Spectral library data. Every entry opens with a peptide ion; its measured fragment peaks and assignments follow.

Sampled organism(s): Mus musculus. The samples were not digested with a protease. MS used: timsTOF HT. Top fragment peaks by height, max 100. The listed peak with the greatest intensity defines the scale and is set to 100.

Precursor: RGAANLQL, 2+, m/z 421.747
227.113  2 [b5-NH3++]
242.006  2
242.149  5 [y2-H2O]
243.133  3 [y2-NH3]
250.612  2
254.150  1
255.143  1
267.074  1
269.655  2
272.168  1
282.076  2
285.167  3 [b3]
289.053  1
291.671  2
292.168  2 [b6++]
292.177  1
299.170  1 [int. ANL]
302.189  1
314.097  1
315.130  1
330.678  1
337.047  2
338.680  2
340.144  3
340.175  1
340.828  1
348.690  3
349.085  1
352.597  2
353.084  1
353.232  1
356.203  13 [b4]
357.214  1
359.585  1
361.065  1
361.320  1
374.229  2
375.103  1
375.585  2
378.144  2
385.757  1
391.198  2
391.599  2
399.688  3
400.258  1
404.230  2
412.639  1
413.736  1
425.221  3
426.233  1
442.253  8 [a5]
442.285  2
452.756  1
453.220  3 [b5-NH3]
455.316  2
465.110  1
466.769  1
470.248  100 [b5]
470.264  3 [y4-NH3]
472.291  2
477.202  2
503.256  1
507.190  1
538.310  4
538.318  2
554.215  1
555.337  43 [a6]
566.306  3 [b6-NH3]
567.326  1
583.332  54 [b6]
583.346  2
584.301  1
584.315  2
589.336  1
600.356  9
600.375  2
627.319  2
627.328  2
628.546  1
652.244  1
667.392  2
672.400  2
672.419  1
682.384  1
683.400  12 [a7]
694.357  1 [b7-NH3]
711.371  2
711.392  22 [b7]
712.411  1
731.222  1
749.180  1
756.466  1
Estimated probability: 90%

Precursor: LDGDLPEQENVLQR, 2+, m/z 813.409
130.281  16
238.134  15
245.589  15
256.946  12
270.847  13
286.135  21
286.143  46 [b3]
340.188  28 [int. LPE]
361.192  25
373.170  33 [a4]
377.120  24
383.153  29 [b4-H2O]
383.163  21
401.166  64 [b4]
401.176  20
402.190  26
416.252  33
416.261  57 [y3]
418.175  29
448.751  21
453.203  23
456.316  20
457.227  22
469.228  27
481.197  29
486.255  15 [a5]
486.262  15
486.277  44
489.229  27
499.721  12
504.169  19
512.227  19
514.250  100 [b5]
525.313  15
556.788  26 [y9++]
556.797  26
557.251  19
565.241  20
584.322  24
588.793  66
613.328  32 [y10++]
613.833  38 [y10++ isotope]
629.364  28
629.371  49 [y5]
629.379  17
641.291  17
649.344  40
655.913  28
678.943  17
680.291  25
680.447  18
737.321  17
747.866  36 [y13-H2O++]
755.852  20
758.378  20
758.413  58 [y6]
762.399  19
768.852  41
772.345  53
776.206  61
795.432  30
803.431  33
804.384  28
804.901  82 [precursor-NH3++]
815.399  37
830.419  36
876.699  25
881.950  24
883.444  25
886.467  17
886.478  28 [y7]
893.957  30
902.144  35
906.010  13
909.385  27
929.847  16
934.053  13
949.423  15
953.509  31
990.860  24
995.269  16
997.481  18
1003.500  26
1013.639  26
1015.506  17 [y8]
1065.041  19
1069.520  46
1107.565  45
1112.569  80 [y9]
1112.586  18
1112.603  24
1113.544  20
1114.594  15
1126.537  18
1198.588  21
1225.641  13 [y10]
1398.717  18
1532.211  13
1566.687  13
1674.951  13
Estimated probability: 99%

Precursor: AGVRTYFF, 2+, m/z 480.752
220.553  2
222.095  2
244.653  2
253.147  2
260.200  2
272.154  5
280.172  2
283.144  3
294.664  3
302.159  5
302.484  2
306.194  2
310.678  20
311.617  2
313.154  9 [y2]
313.197  2 [int. GVR]
315.170  2
324.673  2 [b6++]
340.182  3
349.699  2
356.241  2 [a4]
360.661  3
361.702  4
362.077  2
373.596  3
374.259  3
374.377  2
376.701  2
383.155  2
384.214  22
384.236  5 [b4]
384.710  3
385.003  2
385.953  2
393.229  2
394.223  2
412.167  2
413.258  2
423.214  2
424.604  2
427.124  2
433.731  2
441.260  3
442.277  2
450.262  2
452.183  2
457.287  4 [a5]
463.181  4
467.273  2 [b5-H2O]
485.285  32 [b5]
486.267  3
487.217  3
492.288  3
493.284  2
498.801  2
502.319  4
503.329  3
511.093  2
513.102  2
513.206  2
533.278  2
537.314  2
540.298  2
549.293  2
549.312  12
550.939  2
560.332  3
570.790  3
577.308  5
589.145  2
592.487  2
601.392  2
604.324  2
605.330  3
613.343  2
620.338  2
620.354  45 [a6]
633.355  2
647.368  3
648.348  100 [b6]
655.304  2
661.371  2
669.804  2
687.176  2
715.349  2 [y5-H2O]
724.354  2
725.396  3
733.359  4
733.373  7 [y5]
751.402  2
753.241  2
767.421  60 [a7]
795.415  60 [b7]
796.437  2
797.434  3
816.474  2
832.416  3
889.458  12 [y7]
891.445  2
928.533  2
Estimated probability: 98%